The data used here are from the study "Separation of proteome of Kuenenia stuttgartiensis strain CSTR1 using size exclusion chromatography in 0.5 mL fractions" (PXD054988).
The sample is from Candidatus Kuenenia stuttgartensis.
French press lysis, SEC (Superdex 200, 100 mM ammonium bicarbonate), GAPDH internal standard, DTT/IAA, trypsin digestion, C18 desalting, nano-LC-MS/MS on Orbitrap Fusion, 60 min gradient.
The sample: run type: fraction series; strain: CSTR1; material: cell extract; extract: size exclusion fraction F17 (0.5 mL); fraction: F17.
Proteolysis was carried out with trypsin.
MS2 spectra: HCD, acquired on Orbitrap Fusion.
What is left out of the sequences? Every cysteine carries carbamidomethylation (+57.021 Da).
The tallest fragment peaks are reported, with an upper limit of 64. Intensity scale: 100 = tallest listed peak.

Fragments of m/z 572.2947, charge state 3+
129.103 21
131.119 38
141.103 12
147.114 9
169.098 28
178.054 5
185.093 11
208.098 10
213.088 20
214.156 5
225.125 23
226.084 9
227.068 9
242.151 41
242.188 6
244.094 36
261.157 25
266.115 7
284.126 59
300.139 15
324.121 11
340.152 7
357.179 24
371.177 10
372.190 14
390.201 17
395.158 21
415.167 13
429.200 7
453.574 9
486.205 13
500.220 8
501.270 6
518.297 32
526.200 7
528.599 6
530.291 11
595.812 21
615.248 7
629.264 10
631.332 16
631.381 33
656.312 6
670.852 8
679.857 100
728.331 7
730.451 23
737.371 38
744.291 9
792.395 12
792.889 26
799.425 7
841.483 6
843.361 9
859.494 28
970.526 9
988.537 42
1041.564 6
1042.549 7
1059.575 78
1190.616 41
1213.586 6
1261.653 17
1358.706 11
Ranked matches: {"IQDPAMAEEVLKENK": "99%"}
Explained intensity: 85% | Backbone bonds with an ion: 13 of 14 | Neutral mass: 1713.862 Da | Order not shown by the fragments: I1-Q2
Fragment assignments:
129.103 21 y1-H2O
131.119 38 unknown
141.103 12 int. PA-CO
147.114 9 y1
169.098 28 int. PA
178.054 5 unknown
185.093 11 int. DP-CO
208.098 10 unknown
213.088 20 int. DP
214.156 5 a2
225.125 23 b2-NH3
226.084 9 unknown
227.068 9 unknown
242.151 41 b2
242.188 6 int. LK
244.094 36 int. QD
261.157 25 y2
266.115 7 unknown
284.126 59 int. DPA
300.139 15 int. PAM
324.121 11 unknown
340.152 7 b3-NH3
357.179 24 b3
371.177 10 int. PAMA
372.190 14 y3-H2O
390.201 17 y3
395.158 21 unknown
415.167 13 int. DPAM
429.200 7 int. AEEV
453.574 9 y12^3+
486.205 13 unknown
500.220 8 int. PAMAE
501.270 6 y4-NH3
518.297 32 y4
526.200 7 unknown
528.599 6 unknown
530.291 11 y9^2+
595.812 21 y10^2+
615.248 7 unknown
629.264 10 int. PAMAEE
631.332 16 y11^2+
631.381 33 y5
656.312 6 b6
670.852 8 y12-H2O^2+
679.857 100 y12^2+
728.331 7 unknown
730.451 23 y6
737.371 38 y13^2+
744.291 9 unknown
792.395 12 y14-H2O^2+
792.889 26 y14-NH3^2+
799.425 7 unknown
841.483 6 y7-H2O
843.361 9 unknown
859.494 28 y7
970.526 9 y8-H2O
988.537 42 y8
1041.564 6 y9-H2O
1042.549 7 y9-NH3
1059.575 78 y9
1190.616 41 y10
1213.586 6 unknown
1261.653 17 y11
1358.706 11 y12